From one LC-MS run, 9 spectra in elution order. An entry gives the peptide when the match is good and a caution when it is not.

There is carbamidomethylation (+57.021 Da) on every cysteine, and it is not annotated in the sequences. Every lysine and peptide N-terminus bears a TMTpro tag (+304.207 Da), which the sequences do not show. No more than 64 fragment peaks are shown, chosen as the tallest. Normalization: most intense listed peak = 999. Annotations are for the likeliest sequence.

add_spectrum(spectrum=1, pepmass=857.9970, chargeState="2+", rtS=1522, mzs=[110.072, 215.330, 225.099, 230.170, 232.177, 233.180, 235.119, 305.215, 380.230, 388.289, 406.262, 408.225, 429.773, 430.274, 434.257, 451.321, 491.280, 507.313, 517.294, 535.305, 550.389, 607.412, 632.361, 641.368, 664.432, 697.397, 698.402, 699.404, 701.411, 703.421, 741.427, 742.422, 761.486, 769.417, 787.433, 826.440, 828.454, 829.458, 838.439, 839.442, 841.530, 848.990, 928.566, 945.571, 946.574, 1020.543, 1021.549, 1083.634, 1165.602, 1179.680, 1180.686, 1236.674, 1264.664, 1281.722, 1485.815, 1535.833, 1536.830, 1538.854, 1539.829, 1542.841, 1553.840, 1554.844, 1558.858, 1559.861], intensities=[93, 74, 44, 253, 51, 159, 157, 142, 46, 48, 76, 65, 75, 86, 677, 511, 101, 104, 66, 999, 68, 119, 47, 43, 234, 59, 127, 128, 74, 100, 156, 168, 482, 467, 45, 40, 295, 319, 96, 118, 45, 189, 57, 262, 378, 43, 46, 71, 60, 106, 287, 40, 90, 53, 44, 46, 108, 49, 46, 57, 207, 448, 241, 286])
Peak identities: {"535.305": "b2", "434.257": "b1", "451.321": "y1", "761.486": "y5", "769.417": "b4", "946.574": "y7 M+1", "1180.686": "y9 M+1", "945.571": "y7", "664.432": "y4", "235.119": "int PH", "741.427": "a4", "305.215": "cleaved tag", "607.412": "y3", "839.442": "b5-H2O M+1", "1179.680": "y9", "507.313": "a2", "838.439": "b5-H2O", "110.072": "imm H", "430.274": "y6²⁺ M+1", "406.262": "a1", "429.773": "y6²⁺", "550.389": "y2", "517.294": "b2-H2O", "408.225": "int PPGGV", "632.361": "b3", "225.099": "int HS"}
Candidate: ETPHSPPGGVK as its M+1 isotope
Confidence: 0.99
Not ruled out: none
Protein's organism: Homo sapiens
Stretches of unproven order: none

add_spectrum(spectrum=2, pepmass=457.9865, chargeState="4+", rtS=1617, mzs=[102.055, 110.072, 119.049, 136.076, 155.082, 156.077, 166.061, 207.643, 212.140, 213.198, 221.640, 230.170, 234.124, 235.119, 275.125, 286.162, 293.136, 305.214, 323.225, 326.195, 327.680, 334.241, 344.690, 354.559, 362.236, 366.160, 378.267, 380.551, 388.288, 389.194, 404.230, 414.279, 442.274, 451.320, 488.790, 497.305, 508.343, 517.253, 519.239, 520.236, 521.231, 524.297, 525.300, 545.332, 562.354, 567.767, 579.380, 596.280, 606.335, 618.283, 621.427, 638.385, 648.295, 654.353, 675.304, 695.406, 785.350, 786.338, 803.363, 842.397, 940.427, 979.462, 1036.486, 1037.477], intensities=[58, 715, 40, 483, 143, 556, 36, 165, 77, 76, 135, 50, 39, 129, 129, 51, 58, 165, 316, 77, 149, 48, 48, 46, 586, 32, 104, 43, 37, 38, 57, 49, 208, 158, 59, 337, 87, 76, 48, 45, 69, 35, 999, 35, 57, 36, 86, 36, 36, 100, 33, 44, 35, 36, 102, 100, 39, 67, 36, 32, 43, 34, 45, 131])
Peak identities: {"525.300": "b2", "110.072": "imm H", "362.236": "b1", "156.077": "y1", "136.076": "imm Y", "497.305": "a2", "305.214": "cleaved tag", "155.082": "int GP", "1037.477": "y9", "235.119": "int PH", "275.125": "y2-H2O", "675.304": "y6", "618.283": "y5", "695.406": "b4", "517.253": "int PPHQG", "521.231": "y4", "786.338": "y7-NH3", "293.136": "y2", "519.239": "y9²⁺", "334.241": "a1", "638.385": "b3", "940.427": "y8", "389.194": "int GPPH", "606.335": "b9²⁺", "596.280": "y11²⁺", "803.363": "y7", "567.767": "y10²⁺", "366.160": "int PMH"}
Candidate: GYLGPPHQGPPMHH
Confidence: 0.99
Not ruled out: none
Error: +0.3 ppm
Stretches of unproven order: P11-M12

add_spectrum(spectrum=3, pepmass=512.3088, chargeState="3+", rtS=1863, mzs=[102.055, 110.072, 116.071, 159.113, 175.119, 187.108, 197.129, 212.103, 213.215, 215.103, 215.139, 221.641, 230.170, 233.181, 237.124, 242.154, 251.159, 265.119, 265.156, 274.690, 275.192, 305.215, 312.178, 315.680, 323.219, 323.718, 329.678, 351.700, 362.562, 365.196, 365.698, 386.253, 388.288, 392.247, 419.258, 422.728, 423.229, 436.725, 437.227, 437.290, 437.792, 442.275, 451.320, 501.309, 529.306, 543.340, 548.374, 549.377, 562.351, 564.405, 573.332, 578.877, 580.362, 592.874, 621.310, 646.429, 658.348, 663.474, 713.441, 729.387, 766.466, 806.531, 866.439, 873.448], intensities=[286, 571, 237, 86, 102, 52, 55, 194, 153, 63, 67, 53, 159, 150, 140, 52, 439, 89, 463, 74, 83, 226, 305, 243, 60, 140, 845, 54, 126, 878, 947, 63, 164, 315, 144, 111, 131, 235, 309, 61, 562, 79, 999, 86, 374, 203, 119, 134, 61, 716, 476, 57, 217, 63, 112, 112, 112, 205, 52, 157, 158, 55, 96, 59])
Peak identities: {"451.320": "y1", "365.196": "b4²⁺", "329.678": "b3²⁺", "564.405": "y2", "110.072": "imm H", "265.156": "b2²⁺", "529.306": "b2", "392.247": "b1", "102.055": "imm E", "436.725": "b5²⁺", "305.215": "cleaved tag", "663.474": "y3", "729.387": "b4", "658.348": "b3", "501.309": "a2", "215.103": "int AE[Methyl]", "806.531": "y4", "187.108": "int AE[Methyl]-CO"}
Candidate: SHEAE[Methyl]VLK
Confidence: 0.90
Not ruled out: none
Error: +2.2 ppm
Protein's organism: Homo sapiens
Stretches of unproven order: none

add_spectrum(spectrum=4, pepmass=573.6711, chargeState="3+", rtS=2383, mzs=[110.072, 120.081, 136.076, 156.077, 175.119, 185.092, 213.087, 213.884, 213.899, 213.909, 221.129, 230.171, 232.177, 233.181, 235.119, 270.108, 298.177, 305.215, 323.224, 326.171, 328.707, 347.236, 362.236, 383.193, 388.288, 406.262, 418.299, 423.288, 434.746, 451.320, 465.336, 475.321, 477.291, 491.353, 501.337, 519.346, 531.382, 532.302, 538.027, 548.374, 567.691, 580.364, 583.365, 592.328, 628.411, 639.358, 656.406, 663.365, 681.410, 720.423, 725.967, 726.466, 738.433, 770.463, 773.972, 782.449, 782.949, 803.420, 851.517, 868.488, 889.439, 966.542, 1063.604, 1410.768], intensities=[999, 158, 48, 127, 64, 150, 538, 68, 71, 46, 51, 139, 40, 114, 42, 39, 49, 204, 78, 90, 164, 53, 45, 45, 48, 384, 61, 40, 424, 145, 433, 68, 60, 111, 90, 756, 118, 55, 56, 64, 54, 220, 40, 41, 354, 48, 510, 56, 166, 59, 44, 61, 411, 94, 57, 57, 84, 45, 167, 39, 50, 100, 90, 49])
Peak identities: no assignments
Candidate: no peptide assigned

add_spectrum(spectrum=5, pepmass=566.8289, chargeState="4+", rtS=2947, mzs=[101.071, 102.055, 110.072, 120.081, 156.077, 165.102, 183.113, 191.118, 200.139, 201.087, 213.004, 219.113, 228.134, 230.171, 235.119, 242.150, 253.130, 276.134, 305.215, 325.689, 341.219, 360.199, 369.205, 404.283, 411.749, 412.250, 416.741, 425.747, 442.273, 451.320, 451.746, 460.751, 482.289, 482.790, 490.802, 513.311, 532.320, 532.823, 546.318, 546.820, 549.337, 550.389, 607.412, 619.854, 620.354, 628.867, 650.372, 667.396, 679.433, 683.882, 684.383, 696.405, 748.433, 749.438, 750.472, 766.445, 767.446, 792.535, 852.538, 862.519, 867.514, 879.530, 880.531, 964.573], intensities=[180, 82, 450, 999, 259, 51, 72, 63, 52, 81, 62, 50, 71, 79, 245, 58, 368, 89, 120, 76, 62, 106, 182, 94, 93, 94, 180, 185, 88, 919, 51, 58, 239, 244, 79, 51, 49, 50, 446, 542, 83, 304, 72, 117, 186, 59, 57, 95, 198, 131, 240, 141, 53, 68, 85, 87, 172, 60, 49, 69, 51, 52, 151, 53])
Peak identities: {"120.081": "imm F", "451.320": "y1", "546.820": "b7²⁺ M+1", "110.072": "imm H", "546.318": "b7²⁺", "550.389": "y2", "482.790": "b6²⁺ M+1", "684.383": "b9²⁺ M+1", "482.289": "b6²⁺", "679.433": "y3", "620.354": "b8²⁺ M+1", "425.747": "b5²⁺", "369.205": "b4²⁺", "416.741": "b5-H2O²⁺", "101.071": "imm Q", "880.531": "y5-H2O M+1", "683.882": "b9²⁺", "305.215": "cleaved tag", "619.854": "b8²⁺", "360.199": "b4-H2O²⁺", "276.134": "int QF", "442.273": "b1", "750.472": "y4", "102.055": "imm E", "201.087": "int AE", "325.689": "b3²⁺", "191.118": "int FA-CO", "242.150": "int LQ", "650.372": "b3", "879.530": "y5-H2O", "513.311": "b2", "219.113": "int FA"}
Candidate: HAHSILQFQFAEVK as its M+1 isotope
Confidence: 0.99
Not ruled out: none
Protein's organism: Homo sapiens
Stretches of unproven order: none

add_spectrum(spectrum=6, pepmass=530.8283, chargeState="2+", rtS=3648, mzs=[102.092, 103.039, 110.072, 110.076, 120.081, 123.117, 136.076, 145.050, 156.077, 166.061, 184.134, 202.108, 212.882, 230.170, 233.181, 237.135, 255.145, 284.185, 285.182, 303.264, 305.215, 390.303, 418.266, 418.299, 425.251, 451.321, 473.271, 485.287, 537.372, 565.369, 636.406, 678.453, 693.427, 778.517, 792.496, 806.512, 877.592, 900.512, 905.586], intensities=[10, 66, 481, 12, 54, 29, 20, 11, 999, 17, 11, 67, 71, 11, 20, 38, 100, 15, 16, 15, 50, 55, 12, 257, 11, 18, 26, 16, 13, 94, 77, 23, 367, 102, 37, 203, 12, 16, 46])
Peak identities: {"156.077": "y1", "110.072": "imm H", "693.427": "b4", "418.299": "b1", "806.512": "b5", "778.517": "a5", "255.145": "y2", "565.369": "b2", "636.406": "b3", "390.303": "a1", "120.081": "imm F", "305.215": "cleaved tag", "905.586": "b6", "237.135": "y2-H2O", "537.372": "a2", "425.251": "y4"}
Candidate: LFAGLVH
Confidence: 0.98
Not ruled out: none
Error: +1.8 ppm
Protein's organism: Homo sapiens
Stretches of unproven order: none

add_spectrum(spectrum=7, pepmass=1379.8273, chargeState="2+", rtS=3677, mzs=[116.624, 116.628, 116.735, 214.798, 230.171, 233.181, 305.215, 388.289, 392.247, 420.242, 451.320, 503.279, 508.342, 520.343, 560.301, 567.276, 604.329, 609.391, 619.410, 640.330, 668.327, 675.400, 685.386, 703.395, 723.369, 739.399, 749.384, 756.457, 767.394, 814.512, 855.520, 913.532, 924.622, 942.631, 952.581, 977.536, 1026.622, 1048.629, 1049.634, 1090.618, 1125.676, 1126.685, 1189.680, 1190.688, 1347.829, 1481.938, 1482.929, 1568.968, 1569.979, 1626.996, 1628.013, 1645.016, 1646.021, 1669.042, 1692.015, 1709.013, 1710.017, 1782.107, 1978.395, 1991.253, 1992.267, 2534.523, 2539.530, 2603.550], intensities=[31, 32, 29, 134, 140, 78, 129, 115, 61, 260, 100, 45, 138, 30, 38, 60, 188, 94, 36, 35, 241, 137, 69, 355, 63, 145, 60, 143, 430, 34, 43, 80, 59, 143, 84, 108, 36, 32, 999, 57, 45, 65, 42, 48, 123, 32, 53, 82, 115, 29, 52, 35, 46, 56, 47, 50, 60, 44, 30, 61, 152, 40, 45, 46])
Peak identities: {"1049.634": "y7", "767.394": "b4", "703.395": "b4-CH4SO", "420.242": "b1", "668.327": "b3", "604.329": "b3-CH4SO", "1992.267": "y13 M+1", "739.399": "a4", "756.457": "y4", "942.631": "int PILVSK", "508.342": "y2", "305.215": "cleaved tag", "1569.979": "y9 M+1", "977.536": "b6", "451.320": "y1", "609.391": "y3", "952.581": "y6", "1568.968": "y9", "913.532": "b6-CH4SO", "1991.253": "y13", "392.247": "a1", "567.276": "b2", "749.384": "b4-H2O", "1710.017": "b10 M+1", "1090.618": "b7", "1482.929": "y8 M+1", "1709.013": "b10", "1190.688": "b8 M+1", "1646.021": "b10-CH4SO M+1", "503.279": "b2-CH4SO", "855.520": "y5", "1189.680": "b8", "619.410": "int VSK", "1026.622": "b7-CH4SO", "640.330": "a3", "1645.016": "b10-CH4SO", "1481.938": "y8", "520.343": "int SK"}
Candidate: DM[Oxidation]TVPILVSKPPVFTGK as its M+1 isotope
Confidence: 0.99
Not ruled out: none
Protein's organism: Homo sapiens
Stretches of unproven order: P5-I6

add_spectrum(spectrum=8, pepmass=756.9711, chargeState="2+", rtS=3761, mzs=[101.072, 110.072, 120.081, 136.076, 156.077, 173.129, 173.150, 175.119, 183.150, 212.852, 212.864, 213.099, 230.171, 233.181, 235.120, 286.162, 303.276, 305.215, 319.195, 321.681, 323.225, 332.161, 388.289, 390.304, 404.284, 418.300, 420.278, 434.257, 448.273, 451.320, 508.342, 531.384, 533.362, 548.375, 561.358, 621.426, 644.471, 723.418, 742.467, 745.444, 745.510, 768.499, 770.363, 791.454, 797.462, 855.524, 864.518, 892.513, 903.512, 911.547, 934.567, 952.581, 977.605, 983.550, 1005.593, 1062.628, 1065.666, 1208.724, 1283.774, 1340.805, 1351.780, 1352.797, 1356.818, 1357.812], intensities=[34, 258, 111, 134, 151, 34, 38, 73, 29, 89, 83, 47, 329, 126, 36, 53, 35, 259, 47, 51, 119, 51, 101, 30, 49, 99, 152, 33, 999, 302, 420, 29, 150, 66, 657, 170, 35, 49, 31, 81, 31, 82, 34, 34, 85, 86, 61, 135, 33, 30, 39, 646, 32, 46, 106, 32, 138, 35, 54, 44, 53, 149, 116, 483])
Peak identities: {"448.273": "b1", "561.358": "b2", "952.581": "y6", "508.342": "y2", "451.320": "y1", "305.215": "cleaved tag", "621.426": "y3", "420.278": "a1", "533.362": "a2", "1065.666": "y7", "892.513": "b5", "120.081": "imm F", "1005.593": "b6", "855.524": "y5", "768.499": "y4", "745.444": "b4", "864.518": "a5", "332.161": "int PSF", "934.567": "y6-H2O", "977.605": "a6"}
Candidate: E[Methyl]LPSFLGK
Confidence: 0.90
Not ruled out: none
Error: +4.5 ppm
Protein's organism: Homo sapiens
Stretches of unproven order: none

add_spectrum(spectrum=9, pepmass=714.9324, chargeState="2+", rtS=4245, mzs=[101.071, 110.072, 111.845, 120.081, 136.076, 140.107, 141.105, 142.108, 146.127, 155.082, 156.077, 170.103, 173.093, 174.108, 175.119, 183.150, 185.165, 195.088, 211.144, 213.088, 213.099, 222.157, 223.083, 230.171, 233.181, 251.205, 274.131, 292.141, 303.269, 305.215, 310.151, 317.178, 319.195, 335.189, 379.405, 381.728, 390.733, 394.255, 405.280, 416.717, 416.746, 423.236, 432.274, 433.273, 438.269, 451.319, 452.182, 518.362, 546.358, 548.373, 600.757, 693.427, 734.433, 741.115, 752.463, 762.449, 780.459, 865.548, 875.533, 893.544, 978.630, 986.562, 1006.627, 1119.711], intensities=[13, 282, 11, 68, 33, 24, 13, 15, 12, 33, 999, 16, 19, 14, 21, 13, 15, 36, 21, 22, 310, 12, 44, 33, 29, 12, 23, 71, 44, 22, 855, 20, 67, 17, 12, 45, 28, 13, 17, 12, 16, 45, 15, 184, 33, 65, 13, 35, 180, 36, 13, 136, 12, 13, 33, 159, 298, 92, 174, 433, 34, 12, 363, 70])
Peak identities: {"156.077": "y1", "310.151": "y3", "893.544": "b5", "1006.627": "b6", "213.099": "y2", "780.459": "b4", "110.072": "imm H", "433.273": "b1", "546.358": "b2", "875.533": "b5-H2O", "762.449": "b4-H2O", "693.427": "b3", "865.548": "a5", "292.141": "y3-H2O", "1119.711": "b7", "120.081": "imm F", "423.236": "y4", "195.088": "y2-H2O", "518.362": "a2", "978.630": "a6", "155.082": "int PG", "752.463": "a4", "305.215": "cleaved tag", "211.144": "int IP", "405.280": "a1", "101.071": "imm Q", "183.150": "int IP-CO"}
Candidate: QIFSLIIPGH
Confidence: 0.99
Not ruled out: none
Error: +2.9 ppm
Protein's organism: Homo sapiens
Stretches of unproven order: none

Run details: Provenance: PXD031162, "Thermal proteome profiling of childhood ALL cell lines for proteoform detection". Source organism: Homo sapiens. Sample details: material: cells; health: childhood B cell precursor acute lymphoblastic leukemia; extract: soluble protein after heat treatment; fraction: 55. The proteins had been digested by trypsin. The spectra come from Q Exactive HF, and fragmentation was by HCD.